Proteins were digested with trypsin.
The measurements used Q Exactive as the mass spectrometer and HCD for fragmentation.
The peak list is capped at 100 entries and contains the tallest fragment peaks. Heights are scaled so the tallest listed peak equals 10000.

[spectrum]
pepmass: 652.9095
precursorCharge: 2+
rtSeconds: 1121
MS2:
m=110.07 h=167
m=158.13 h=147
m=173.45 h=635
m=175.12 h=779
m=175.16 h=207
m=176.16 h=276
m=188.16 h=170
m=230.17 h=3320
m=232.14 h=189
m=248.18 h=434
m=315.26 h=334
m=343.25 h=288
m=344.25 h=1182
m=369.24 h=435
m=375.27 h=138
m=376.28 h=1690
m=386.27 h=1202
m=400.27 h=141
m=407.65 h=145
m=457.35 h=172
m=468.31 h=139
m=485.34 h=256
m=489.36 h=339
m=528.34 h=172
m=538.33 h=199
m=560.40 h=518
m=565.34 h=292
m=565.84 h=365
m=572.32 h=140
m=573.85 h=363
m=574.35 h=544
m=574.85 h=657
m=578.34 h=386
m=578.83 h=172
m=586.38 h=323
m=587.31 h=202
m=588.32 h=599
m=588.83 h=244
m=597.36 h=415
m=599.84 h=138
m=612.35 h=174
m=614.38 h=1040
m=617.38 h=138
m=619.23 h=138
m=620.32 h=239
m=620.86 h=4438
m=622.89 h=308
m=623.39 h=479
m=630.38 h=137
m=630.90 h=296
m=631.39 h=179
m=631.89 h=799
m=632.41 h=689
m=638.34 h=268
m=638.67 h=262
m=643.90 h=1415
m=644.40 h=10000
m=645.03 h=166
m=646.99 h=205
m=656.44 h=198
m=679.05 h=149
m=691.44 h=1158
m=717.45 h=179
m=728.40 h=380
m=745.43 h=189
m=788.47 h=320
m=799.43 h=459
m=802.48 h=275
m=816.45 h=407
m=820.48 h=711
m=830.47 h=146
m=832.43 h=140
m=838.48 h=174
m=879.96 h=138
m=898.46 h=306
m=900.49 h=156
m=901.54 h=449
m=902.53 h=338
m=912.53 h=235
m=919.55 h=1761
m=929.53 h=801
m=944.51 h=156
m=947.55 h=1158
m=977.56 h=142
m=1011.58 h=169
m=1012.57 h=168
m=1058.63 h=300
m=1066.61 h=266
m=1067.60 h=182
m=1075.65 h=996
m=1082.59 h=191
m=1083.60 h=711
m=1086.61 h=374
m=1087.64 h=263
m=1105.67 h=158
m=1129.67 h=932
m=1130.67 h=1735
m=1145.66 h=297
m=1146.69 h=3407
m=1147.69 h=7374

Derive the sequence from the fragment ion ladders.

The precursor's neutral mass is 1303.804 Da, given m/z 652.9095 and charge 2+.

The y series goes from the C-terminus, and its starting value is water plus a proton (19.018):
y1 376.28: +357.26 = K(+229.16)
y2 489.36: +113.08 = L/I
y3 560.40: +71.04 = A
y4 691.44: +131.04 = M
y5 820.48: +129.04 = E
y6 919.55: +99.07 = V
Whole peptide (MH+) minus the last y ion: 385.26 = R with the terminal +229.16

Series: b; read from: N-terminus; start: a proton (1.007):
b1 386.27: +385.26 = R with the terminal +229.16
b2 485.34: +99.07 = V
b3 614.38: +129.04 = E
b5 816.45: +202.07 = maybe A + M, or D + S; order not shown
b6 929.53: +113.08 = L/I
(MH+ - H2O) less the final b ion: 357.27 = K(+229.16)

Matched to (tmt)-RVEMALK(tmt), 1303.805 Da calc. Telling L from I takes more than these masses.

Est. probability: 99%
Fragment annotation: 230.17 (cleaved tag), 376.28 (y1), 386.27 (b1), 457.35 (a2), 468.31 (b2-NH3), 485.34 (b2), 489.36 (y2), 560.40 (y3), 586.38 (a3), 597.36 (b3-NH3), 614.38 (b3), 643.90 (prec-H2O++), 644.40 (prec-NH3++), 691.44 (y4), 728.40 (b4-NH3), 788.47 (a5), 799.43 (b5-NH3), 802.48 (y5-H2O), 816.45 (b5), 820.48 (y5), 901.54 (y6-H2O), 912.53 (b6-NH3), 919.55 (y6), 929.53 (b6)